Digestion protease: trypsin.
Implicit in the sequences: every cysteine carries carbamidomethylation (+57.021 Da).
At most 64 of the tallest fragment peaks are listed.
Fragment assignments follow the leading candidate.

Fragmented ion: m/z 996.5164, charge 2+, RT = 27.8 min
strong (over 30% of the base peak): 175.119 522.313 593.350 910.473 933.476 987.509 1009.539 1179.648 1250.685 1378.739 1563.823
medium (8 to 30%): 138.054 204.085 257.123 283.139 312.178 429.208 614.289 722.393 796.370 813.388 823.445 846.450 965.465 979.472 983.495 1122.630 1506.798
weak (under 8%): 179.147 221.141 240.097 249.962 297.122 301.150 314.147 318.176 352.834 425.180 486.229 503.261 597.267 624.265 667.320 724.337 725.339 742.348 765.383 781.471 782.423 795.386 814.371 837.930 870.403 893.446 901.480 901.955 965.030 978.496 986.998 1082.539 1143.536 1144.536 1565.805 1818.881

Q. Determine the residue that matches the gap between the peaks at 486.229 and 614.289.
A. Gap of 128.060 observed, consistent with residue mass 128.059 for glutamine (Q).

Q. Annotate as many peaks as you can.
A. 175.119: y1, 257.123: int(QQ), 283.139: b3-H2O, 301.150: b3, 312.178: y2, 314.147: int(QQG), 429.208: b4, 486.229: b5, 522.313: y4, 593.350: y5, 597.267: b6-NH3, 614.289: b6, 722.393: y6, 724.337: b7-H2O, 742.348: b7, 782.423: y15(2+), 795.386: b8-H2O, 813.388: b8, 823.445: y7, 837.930: y16-NH3(2+), 846.450: y16(2+), 870.403: b9, 893.446: y8-NH3, 901.480: y17-H2O(2+), 901.955: y17-NH3(2+), 910.473: y8, 965.465: b10-H2O, 983.495: b10, 987.509: p-H2O(2+), 1009.539: y9, 1122.630: y10, 1179.648: y11, 1250.685: y12, 1378.739: y13, 1506.798: y14, 1563.823: y15

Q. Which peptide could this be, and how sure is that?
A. {"ATQQGQQAGIVSTEAPIHR": "99%"}

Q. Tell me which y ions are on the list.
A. y1, y2, y4, y5, y6, y7, y8, y9, y10, y11, y12, y13, y14, y15 and y16.

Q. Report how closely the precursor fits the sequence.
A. m/z (calc) = 996.5165; error = -0.1 ppm.